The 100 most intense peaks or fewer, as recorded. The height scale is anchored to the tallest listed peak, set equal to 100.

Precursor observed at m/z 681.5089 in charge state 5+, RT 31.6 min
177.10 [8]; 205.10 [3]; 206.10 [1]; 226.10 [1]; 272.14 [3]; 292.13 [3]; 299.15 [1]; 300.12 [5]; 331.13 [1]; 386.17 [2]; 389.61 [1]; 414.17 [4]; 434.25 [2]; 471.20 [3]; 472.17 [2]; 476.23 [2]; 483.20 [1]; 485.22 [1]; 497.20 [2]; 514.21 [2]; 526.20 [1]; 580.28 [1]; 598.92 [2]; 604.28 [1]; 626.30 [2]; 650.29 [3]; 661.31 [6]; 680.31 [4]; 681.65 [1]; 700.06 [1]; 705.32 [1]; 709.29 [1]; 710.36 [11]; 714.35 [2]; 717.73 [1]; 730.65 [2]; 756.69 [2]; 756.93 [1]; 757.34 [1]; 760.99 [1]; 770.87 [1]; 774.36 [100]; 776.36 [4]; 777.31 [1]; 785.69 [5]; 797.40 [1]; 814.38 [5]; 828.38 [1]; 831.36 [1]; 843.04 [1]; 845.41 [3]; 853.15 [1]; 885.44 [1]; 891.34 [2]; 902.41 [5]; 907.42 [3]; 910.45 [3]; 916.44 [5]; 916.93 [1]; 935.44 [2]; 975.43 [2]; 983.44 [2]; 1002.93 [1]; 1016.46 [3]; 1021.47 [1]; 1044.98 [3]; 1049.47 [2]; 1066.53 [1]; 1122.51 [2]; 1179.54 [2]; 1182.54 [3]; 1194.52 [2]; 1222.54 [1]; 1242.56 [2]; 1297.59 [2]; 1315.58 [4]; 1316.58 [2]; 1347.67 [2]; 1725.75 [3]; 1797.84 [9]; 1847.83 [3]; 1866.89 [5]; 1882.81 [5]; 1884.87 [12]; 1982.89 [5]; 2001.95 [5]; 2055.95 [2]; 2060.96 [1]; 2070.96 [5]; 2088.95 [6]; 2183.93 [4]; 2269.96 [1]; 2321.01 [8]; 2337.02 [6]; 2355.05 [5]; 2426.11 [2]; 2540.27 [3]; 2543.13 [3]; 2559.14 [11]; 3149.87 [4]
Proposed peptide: none found

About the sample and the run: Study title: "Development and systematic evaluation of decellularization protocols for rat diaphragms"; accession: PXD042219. The biological source of the sample is Rattus norvegicus. Digestion: trypsin. Acquisition was done on impact II.